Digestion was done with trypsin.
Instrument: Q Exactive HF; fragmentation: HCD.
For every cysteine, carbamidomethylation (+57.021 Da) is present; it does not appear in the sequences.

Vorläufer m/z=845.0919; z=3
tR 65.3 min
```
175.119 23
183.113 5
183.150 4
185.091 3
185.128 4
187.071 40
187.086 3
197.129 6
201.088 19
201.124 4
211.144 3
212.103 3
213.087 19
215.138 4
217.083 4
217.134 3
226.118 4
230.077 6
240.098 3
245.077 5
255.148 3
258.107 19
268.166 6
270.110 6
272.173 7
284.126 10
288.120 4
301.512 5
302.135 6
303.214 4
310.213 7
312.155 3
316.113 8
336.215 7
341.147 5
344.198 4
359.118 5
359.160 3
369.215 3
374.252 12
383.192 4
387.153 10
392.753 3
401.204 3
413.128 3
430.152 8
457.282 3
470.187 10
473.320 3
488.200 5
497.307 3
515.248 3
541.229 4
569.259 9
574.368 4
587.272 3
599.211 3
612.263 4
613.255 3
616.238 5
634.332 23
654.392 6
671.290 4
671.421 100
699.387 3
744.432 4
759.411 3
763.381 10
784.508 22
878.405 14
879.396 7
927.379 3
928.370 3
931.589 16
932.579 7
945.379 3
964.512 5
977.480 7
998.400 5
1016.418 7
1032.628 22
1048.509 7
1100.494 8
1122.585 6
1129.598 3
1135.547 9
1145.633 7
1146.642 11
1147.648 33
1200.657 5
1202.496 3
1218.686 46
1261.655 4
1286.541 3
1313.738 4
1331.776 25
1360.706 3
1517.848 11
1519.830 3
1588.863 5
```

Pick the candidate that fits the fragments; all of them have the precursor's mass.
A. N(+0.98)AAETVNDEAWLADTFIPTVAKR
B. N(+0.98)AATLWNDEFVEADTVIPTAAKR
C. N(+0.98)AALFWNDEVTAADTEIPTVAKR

The answer is A, N(+0.98)AAETVNDEAWLADTFIPTVAKR. b and y ions with a match: 22 for A, 9 for B and 13 for C.

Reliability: 98%
Fragment ions: 175.119 -> y1 | 303.214 -> y2 | 374.252 -> y3 | 473.320 -> y4 | 574.368 -> y5 | 671.421 -> y6 | 336.215 -> y6 2+ | 784.508 -> y7 | 392.753 -> y7 2+ | 1032.628 -> y9 | 1147.648 -> y10 | 1218.686 -> y11 | 1331.776 -> y12 | 1517.848 -> y13 | 187.071 -> b2 | 258.107 -> b3 | 387.153 -> b4 | 488.200 -> b5 | 587.272 -> b6 | 945.379 -> b9 | 1016.418 -> b10 | 1202.496 -> b11 | 654.392 -> y6-NH3 | 457.282 -> y8-H2O 2+ | 240.098 -> b3-H2O | 470.187 -> b5-H2O | 569.259 -> b6-H2O | 927.379 -> b9-H2O | 998.400 -> b10-H2O | 183.113 -> internal-TV-H2O | 183.150 -> internal-IP-CO | 185.128 -> internal-LA | 201.088 -> internal-AE | 201.124 -> internal-TV | 211.144 -> internal-IP | 217.083 -> internal-DT | 230.077 -> internal-ND | 245.077 -> internal-DE | 270.110 -> internal-ADT-H2O | 284.126 -> internal-AET-H2O | 288.120 -> internal-ADT | 302.135 -> internal-AET | 316.113 -> internal-DEA | 359.118 -> internal-NDE | 369.215 -> internal-PTVA | 401.204 -> internal-AETV | 497.307 -> internal-PTVAK